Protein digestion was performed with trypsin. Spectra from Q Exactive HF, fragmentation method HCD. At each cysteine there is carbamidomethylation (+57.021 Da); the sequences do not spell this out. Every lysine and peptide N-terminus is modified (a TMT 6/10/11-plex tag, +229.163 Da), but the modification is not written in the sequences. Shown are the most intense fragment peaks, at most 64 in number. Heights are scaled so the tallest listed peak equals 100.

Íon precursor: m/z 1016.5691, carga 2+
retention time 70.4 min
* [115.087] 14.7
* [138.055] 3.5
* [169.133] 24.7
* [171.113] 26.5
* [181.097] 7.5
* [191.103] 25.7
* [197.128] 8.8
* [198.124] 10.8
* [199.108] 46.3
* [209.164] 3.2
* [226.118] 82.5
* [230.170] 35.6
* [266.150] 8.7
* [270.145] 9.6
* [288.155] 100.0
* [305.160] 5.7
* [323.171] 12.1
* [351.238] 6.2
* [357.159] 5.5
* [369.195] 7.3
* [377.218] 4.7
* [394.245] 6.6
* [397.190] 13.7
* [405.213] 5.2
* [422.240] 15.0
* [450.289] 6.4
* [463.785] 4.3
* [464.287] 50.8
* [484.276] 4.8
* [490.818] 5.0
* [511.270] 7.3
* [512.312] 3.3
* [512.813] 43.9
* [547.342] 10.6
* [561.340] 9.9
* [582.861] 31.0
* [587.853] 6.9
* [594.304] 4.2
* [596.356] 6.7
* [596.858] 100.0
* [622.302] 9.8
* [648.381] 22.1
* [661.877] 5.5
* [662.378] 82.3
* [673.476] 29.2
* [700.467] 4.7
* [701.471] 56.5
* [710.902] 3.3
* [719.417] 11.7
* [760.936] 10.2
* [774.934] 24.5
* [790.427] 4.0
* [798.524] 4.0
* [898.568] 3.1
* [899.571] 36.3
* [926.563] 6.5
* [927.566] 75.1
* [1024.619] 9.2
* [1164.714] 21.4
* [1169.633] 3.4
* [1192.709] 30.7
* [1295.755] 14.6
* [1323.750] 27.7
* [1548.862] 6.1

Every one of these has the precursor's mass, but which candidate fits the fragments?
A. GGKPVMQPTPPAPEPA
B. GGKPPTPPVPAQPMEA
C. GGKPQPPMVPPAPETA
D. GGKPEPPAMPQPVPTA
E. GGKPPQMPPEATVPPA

Option D: GGKPEPPAMPQPVPTA. Number of matched b and y ions: 2 for A, 2 for B, 3 for C, 14 for D and 5 for E.

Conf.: confident, 99%
Assignments: 596.858 b_8++, 288.155 y_3+, 226.118 PQ internal, 662.378 b_9++, 927.566 b_5+, 701.471 b_3+, 199.108 PT internal, 899.571 a_5+, 230.170 cleaved tag, 1192.709 b_8+, 673.476 a_3+, 1323.750 b_9+, 171.113 PT-CO internal, 191.103 y_2+, 169.133 PV-CO internal, 774.934 b_11++, 1164.714 a_8+, 422.240 PQPV internal, 1295.755 a_9+, 397.190 PPAM internal, 323.171 PQP internal, 198.124 PQ-CO internal, 622.302 PPAMPQ internal, 270.145 y_3-H2O+, 1024.619 b_6+, 197.128 PV internal, 266.150 PPA internal, 181.097 PT-H2O internal, 587.853 b_8-H2O++, 1548.862 b_11+, 357.159 MPQ internal, 484.276 y_5+, 798.524 b_4+, 710.902 b_10++